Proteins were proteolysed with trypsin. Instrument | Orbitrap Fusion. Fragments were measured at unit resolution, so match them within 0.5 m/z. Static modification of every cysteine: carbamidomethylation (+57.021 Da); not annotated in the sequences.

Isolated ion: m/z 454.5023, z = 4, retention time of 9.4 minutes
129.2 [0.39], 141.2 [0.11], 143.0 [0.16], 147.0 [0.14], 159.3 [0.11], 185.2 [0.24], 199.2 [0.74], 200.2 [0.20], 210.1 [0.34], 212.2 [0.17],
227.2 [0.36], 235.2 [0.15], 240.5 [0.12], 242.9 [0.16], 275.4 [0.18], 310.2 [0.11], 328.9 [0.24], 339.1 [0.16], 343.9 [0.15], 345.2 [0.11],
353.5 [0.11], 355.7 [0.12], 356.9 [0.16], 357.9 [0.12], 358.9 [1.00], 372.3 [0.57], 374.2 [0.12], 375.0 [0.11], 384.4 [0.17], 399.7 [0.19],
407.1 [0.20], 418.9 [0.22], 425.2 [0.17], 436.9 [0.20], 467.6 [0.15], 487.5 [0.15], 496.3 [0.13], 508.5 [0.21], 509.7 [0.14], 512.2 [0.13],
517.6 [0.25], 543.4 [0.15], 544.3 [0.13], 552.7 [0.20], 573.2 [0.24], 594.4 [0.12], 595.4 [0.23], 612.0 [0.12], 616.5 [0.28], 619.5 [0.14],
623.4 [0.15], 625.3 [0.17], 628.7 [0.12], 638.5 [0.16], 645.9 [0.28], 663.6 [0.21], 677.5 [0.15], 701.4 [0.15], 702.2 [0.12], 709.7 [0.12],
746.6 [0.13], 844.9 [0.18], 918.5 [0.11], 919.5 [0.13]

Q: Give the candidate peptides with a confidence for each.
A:
1. LLVAQTSSPHSGHKPQK, 0.99

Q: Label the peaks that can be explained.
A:
129.2 → y1-18
199.2 → a2
227.2 → b2
275.4 → y2
372.3 → y3
508.5 → y9(2+) or b5-17
595.4 → y11(2+)
619.5 → y5-18
645.9 → y12(2+)
677.5 → y6-17
918.5 → y8

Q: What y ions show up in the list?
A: y2, y3, y8, y11 and y12.

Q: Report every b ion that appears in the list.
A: b2.

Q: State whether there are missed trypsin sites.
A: It has none.